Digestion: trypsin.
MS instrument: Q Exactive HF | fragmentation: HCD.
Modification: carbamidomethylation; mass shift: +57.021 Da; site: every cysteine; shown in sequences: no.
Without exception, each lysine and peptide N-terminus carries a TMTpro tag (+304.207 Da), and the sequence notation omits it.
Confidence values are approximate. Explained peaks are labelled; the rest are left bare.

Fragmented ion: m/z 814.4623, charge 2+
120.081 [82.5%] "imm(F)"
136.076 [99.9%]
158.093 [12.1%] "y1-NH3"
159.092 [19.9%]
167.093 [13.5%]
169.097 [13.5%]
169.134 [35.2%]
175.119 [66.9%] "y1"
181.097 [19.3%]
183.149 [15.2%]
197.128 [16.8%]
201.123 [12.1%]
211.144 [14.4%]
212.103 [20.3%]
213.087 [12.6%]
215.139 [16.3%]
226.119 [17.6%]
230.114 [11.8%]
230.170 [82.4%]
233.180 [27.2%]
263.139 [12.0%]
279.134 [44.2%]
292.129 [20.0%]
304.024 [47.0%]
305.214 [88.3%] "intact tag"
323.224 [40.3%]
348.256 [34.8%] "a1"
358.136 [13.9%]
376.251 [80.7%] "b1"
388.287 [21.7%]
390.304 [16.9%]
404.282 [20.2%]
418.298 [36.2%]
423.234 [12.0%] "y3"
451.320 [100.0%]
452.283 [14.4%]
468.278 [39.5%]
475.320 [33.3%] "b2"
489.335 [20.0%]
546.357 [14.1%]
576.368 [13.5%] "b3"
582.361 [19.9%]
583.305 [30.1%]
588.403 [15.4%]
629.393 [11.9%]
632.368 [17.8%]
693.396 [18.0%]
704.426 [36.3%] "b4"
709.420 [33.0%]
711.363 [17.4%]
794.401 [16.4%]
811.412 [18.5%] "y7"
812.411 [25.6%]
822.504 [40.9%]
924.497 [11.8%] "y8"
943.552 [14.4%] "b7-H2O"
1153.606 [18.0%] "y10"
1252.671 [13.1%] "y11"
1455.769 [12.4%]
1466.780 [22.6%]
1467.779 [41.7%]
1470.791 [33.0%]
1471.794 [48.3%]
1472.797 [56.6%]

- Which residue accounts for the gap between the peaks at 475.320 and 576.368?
  Gap of 101.048 observed, consistent with residue mass 101.048 for threonine (T).

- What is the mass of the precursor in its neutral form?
  That works out to 1626.910 Da: (m/z − 1.00728) × 2.

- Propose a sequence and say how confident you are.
  AVTQLGSMLFTR
Posterior probability: 0.99

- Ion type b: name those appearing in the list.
  b1, b2, b3 and b4.

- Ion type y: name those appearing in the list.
  y1, y3, y7, y8, y10 and y11.

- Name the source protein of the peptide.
  O-phosphoseryl-tRNA(Sec) selenium transferase (Sepsecs, A6IJH3), residues 387 to 398.